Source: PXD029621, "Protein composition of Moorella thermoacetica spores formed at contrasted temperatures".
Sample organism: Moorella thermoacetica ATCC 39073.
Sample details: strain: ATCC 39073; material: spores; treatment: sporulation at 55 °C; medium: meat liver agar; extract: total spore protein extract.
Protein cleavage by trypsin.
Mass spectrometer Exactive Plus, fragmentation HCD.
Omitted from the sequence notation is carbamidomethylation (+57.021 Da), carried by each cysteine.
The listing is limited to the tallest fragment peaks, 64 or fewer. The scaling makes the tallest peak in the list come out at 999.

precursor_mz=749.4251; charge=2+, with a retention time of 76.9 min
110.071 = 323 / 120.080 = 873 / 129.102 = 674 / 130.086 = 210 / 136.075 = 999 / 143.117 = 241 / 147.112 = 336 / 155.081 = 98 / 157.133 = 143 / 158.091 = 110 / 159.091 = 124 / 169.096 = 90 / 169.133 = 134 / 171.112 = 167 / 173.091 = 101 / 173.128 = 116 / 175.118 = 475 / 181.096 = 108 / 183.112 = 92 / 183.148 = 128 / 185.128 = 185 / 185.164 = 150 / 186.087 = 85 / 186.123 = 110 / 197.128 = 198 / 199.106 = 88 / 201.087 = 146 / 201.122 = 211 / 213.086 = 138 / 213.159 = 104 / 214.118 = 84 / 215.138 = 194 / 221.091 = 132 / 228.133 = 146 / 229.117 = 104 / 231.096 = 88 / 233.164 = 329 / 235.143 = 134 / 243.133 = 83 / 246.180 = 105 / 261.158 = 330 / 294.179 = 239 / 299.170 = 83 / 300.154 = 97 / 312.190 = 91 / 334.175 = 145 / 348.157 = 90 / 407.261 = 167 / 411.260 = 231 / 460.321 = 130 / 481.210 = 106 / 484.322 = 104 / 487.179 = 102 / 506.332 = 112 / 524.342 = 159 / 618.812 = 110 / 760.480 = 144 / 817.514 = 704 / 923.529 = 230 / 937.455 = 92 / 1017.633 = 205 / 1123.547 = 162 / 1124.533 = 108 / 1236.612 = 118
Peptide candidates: {"YGIM[Oxidation]SIPTLVIFK": "near certain"}
Mods: oxidation on M4
Formula: C72H116N14O18S
Share of listed intensity explained: 44%
Bonds covered: 8 of 12
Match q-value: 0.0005
Neutral mass: 1496.836 Da
Peak assignments: immonium Y = 136.075; immonium F = 120.080; y7 = 817.514; y1-H2O = 129.102; y1 = 147.112; y2 = 294.179; internal PTLV = 411.260; y1-NH3 = 130.086; y9 = 1017.633; y3 = 407.261; internal PTLVI = 524.342; b3 = 334.175; b2 = 221.091; y4 = 506.332; b4 = 481.210; internal IPT = 312.190; internal IM[Oxidation]S = 348.157